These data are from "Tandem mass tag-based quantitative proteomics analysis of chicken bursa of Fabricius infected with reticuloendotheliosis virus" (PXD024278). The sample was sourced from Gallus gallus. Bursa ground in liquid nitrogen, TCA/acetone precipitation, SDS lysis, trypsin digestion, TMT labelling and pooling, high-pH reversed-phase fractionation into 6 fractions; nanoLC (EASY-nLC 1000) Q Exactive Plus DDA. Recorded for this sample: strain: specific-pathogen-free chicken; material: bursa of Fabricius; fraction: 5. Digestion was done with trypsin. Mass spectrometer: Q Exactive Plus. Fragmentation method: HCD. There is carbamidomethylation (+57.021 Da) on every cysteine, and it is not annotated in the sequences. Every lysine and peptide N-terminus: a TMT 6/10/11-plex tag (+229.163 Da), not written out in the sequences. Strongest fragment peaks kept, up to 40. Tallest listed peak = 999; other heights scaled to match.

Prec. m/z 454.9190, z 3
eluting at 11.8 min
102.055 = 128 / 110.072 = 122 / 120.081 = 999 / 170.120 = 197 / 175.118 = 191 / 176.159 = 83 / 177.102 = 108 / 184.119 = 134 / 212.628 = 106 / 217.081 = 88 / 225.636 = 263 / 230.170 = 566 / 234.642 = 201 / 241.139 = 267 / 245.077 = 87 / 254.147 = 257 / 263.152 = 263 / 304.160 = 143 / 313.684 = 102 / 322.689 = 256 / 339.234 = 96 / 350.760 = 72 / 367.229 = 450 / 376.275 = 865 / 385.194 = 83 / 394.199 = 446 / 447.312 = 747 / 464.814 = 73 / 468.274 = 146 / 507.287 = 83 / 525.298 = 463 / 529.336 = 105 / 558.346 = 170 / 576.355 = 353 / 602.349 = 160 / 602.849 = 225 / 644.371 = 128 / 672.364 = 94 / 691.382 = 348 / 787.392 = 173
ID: HTGFDEAK
Estimated probability: 99%
Mods: only the fixed ones
Formula: C55[13C]8H97N13[15N]2O18
Error: +0.5 ppm
Explained intensity: 79%
Backbone bonds with an ion: 7 of 7
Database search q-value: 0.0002
Organism: Gallus gallus
Order taken from the database: none
Peak identities:
376.275  y1
447.312  y2
576.355  y3
691.382  y4
367.229  b1
184.119  b1^2+
468.274  b2
234.642  b2^2+
525.298  b3
263.152  b3^2+
672.364  b4
787.392  b5
394.199  b5^2+
558.346  y3-H2O
225.636  b2-H2O^2+
507.287  b3-H2O
254.147  b3-H2O^2+
385.194  b5-H2O^2+
339.234  a1
644.371  a4
217.081  internal-DE-CO
245.077  internal-DE
102.055  imm E
110.072  imm H
120.081  imm F
230.170  cleaved tag